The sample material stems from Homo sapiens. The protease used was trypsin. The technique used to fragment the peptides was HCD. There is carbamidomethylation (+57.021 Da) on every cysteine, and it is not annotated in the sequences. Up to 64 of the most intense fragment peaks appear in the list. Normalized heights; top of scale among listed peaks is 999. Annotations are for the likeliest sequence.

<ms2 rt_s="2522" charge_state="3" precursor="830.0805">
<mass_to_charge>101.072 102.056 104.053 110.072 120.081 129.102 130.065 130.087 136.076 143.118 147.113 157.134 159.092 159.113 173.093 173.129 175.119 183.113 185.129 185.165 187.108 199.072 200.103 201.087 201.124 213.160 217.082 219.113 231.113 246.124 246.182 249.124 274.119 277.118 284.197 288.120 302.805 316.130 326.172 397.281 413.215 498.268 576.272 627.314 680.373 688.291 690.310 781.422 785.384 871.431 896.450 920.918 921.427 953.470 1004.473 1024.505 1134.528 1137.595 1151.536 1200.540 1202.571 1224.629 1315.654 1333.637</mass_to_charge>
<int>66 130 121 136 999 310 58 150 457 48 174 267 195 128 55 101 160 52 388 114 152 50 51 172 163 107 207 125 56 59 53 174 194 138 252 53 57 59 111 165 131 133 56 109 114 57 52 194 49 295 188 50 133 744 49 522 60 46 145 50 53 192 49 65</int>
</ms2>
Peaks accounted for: 175.119 (y1) | 680.373 (y5) | 781.422 (y6) | 896.450 (y7) | 953.470 (y8) | 1024.505 (y9) | 1137.595 (y10) | 1224.629 (y11) | 277.118 (b2) | 576.272 (b5) | 690.310 (b6) | 1004.473 (b9) | 1151.536 (b10) | 785.384 (b7-18) | 1333.637 (b12-18) | 102.056 (a1) | 249.124 (a2) | 157.134 (int(LA-28)) | 173.129 (int(IS-28)) | 183.113 (int(IS-18)) | 185.129 (int(LA)) | 199.072 (int(N[Deamidated]T-18)) | 201.124 (int(IS)) | 217.082 (int(N[Deamidated]T)) | 101.072 (Q immonium) | 120.081 (F immonium) | 136.076 (Y immonium)
Best candidate: EFLGENISNFLSLAGN[Deamidated]TYQLTR
Confidence: almost certain
Modified residues: deamidation on N16
Elemental formula: C111H170N28O37
Theoretical neutral mass: 2487.2282 Da
Precursor mass error: -3.4 ppm
Intensity explained: 57%
Cleavages seen: 13 of 21
From protein: Apolipoprotein L1 (APOL1, O14791)
Measured neutral mass: 2487.220 Da